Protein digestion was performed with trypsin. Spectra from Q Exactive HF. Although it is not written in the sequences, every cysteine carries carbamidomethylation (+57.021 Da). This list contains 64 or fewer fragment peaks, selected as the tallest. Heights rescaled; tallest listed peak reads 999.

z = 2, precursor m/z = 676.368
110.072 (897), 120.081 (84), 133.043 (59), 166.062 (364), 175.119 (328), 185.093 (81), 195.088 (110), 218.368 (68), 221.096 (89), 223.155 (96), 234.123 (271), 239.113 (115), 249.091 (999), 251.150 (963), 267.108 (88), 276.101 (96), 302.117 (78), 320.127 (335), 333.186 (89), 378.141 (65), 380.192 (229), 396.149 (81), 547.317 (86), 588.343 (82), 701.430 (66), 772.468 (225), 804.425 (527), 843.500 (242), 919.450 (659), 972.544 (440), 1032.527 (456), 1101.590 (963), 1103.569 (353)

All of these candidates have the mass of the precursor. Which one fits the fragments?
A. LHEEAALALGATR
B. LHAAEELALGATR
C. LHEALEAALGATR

Option A. Matches among the b and y ions: 9 for A, 5 for B and 6 for C.

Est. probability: 99%
Identified fragments: 110.07 is Imm-H, 175.12 is y(1), 223.16 is a(2), 239.11 is int(HE-CO), 251.15 is b(2), 267.11 is int(HE), 378.14 is int(HEE-H2O), 380.19 is b(3), 396.15 is int(HEE), 588.34 is y(6), 701.43 is y(7), 772.47 is y(8), 843.50 is y(9), 972.54 is y(10), 1101.59 is y(11)
Probable second peptide in the scan: M[Oxidation]TAIDGAETISAR/2 at m/z 676.33, with 249.09 is b(2), 320.13 is b(3), 333.19 is y(3), 547.32 is y(5), 804.43 is y(8), 919.45 is y(9), 1032.53 is y(10), 1103.57 is y(11)